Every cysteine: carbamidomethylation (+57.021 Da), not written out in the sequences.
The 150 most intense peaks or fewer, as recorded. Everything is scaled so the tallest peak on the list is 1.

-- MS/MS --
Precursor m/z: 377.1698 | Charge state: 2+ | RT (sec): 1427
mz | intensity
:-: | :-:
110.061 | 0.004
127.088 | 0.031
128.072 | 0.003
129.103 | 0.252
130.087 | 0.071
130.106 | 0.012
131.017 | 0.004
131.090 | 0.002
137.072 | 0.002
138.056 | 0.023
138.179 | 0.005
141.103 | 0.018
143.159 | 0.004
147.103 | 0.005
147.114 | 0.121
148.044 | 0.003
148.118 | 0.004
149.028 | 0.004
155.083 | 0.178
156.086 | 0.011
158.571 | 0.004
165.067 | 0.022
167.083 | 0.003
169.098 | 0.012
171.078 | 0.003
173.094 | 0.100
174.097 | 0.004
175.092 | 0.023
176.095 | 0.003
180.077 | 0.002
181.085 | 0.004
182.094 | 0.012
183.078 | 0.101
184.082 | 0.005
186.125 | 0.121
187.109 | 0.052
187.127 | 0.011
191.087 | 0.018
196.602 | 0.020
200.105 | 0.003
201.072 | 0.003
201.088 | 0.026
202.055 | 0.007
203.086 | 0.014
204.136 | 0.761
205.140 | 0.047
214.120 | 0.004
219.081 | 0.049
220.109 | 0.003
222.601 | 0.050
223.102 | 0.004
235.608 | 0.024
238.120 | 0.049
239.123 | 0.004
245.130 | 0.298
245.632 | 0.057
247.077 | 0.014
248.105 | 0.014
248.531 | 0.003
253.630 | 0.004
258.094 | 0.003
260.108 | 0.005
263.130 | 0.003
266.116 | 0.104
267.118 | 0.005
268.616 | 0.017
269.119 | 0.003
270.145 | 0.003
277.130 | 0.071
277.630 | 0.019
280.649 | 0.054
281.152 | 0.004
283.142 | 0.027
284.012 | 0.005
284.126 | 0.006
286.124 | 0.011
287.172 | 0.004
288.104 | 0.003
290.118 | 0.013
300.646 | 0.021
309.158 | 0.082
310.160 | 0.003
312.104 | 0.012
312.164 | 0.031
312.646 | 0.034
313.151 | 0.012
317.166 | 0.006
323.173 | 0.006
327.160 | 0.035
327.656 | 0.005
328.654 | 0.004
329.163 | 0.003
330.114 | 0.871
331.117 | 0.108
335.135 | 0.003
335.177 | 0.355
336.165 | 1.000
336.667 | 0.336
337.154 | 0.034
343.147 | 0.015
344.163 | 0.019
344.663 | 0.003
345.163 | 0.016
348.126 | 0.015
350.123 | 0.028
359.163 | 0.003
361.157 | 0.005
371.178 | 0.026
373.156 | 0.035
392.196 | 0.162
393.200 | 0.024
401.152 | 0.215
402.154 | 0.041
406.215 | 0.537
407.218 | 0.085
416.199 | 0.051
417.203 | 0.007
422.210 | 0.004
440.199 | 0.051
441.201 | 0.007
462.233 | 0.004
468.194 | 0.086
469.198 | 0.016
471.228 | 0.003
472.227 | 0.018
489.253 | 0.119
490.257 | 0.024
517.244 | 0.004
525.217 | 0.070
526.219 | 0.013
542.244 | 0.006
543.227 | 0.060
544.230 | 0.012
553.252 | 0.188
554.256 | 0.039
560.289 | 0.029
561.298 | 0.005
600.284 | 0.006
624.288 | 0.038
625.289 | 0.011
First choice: EAM[+15.9949]AMGK
Probability correct: 0.99
Modifications: oxidation on M3
Elemental formula: C29H52N8O11S2
Calculated monoisotopic mass: 752.3197 Da
Matched intensity: 64%
Observed mass: 752.325 Da
Ion assignments: 147.11: y1 | 204.14: y2 | 335.18: y3 | 406.22: y4 | 553.25: y5 | 277.13: y5++ | 624.29: y6 | 312.65: y6++ | 201.09: b2 | 348.13: b3 | 129.10: y1-H2O | 130.09: y1-NH3 | 186.13: y2-H2O | 187.11: y2-NH3 | 317.17: y3-H2O | 489.25: y5-CH4SO | 245.13: y5-CH4SO++ | 268.62: y5-NH3++ | 560.29: y6-CH4SO | 280.65: y6-CH4SO++ | 183.08: b2-H2O | 284.13: b3-CH4SO | 330.11: b3-H2O | 401.15: b4-H2O | 543.23: b6-CH4SO | 173.09: a2 | 175.09: internal-AM-CO | 191.09: internal-AM[+15.9949]-CO | 203.09: internal-AM | 219.08: internal-AM[+15.9949] | 260.11: internal-AMG | 290.12: internal-AM[+15.9949]A | 350.12: internal-M[+15.9949]AM | 130.11: y1-H2O isotope | 131.09: y1-NH3 isotope | 148.12: y1 isotope | 174.10: a2 isotope | 176.10: internal-AM-CO isotope | 184.08: b2-H2O isotope | 187.13: y2-H2O isotope | 205.14: y2 isotope | 245.63: y5-CH4SO++ isotope | 269.12: y5-NH3++ isotope | 277.63: y5++ isotope | 281.15: y6-CH4SO++ isotope | 313.15: y6++ isotope | 331.12: b3-H2O isotope | 402.15: b4-H2O isotope | 407.22: y4 isotope | 490.26: y5-CH4SO isotope | 544.23: b6-CH4SO isotope | 554.26: y5 isotope | 625.29: y6 isotope

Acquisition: Sample from Homo sapiens. The protease used was trypsin. Fragmentation mode: HCD.